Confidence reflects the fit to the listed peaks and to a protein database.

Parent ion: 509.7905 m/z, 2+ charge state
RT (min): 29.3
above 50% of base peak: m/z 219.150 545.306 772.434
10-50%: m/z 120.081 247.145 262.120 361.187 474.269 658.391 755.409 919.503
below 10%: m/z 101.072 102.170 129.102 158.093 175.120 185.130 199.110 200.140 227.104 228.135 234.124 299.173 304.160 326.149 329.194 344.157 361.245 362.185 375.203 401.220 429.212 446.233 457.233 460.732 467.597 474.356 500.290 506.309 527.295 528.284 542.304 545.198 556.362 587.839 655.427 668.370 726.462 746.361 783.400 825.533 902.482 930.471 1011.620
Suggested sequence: VFNLAIGER
Certainty: 99%
Also possible: none
Theoretical neutral mass: 1017.5607 Da
Intensity explained: 89%
Bonds covered: 8 of 8
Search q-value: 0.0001
Peak assignments:
mz,ion
175.120,y1
304.160,y2
772.434,y7
919.503,y8
247.145,b2
361.187,b3
474.269,b4
545.306,b5
658.391,b6
158.093,y1-NH3
457.233,y4-NH3
755.409,y7-NH3
902.482,y8-NH3
344.157,b3-NH3
527.295,b5-H2O
528.284,b5-NH3
219.150,a2
185.130,internal-LA
200.140,internal-NL-CO
228.135,internal-NL
234.124,internal-FN-CO
262.120,internal-FN
299.173,internal-NLA
375.203,internal-FNL
120.081,imm F
Another precursor seems to contribute: GAPEYWVAVVKPGR, charge 3, m/z 510.28; its peaks: y3 329.194, y6 655.427, y7 726.462, y8 825.533

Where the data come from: The sample material stems from Desulfofundulus sp. TPOSR. Recorded for this sample: strain: TPOSR (DSM 110707); genome: GCF_011393055.1; material: cells; treatment: lactate (20 mM) as electron donor; time: mid-exponential phase. Protease used: trypsin. The instrument was Orbitrap Exploris 480, and the fragmentation method was HCD.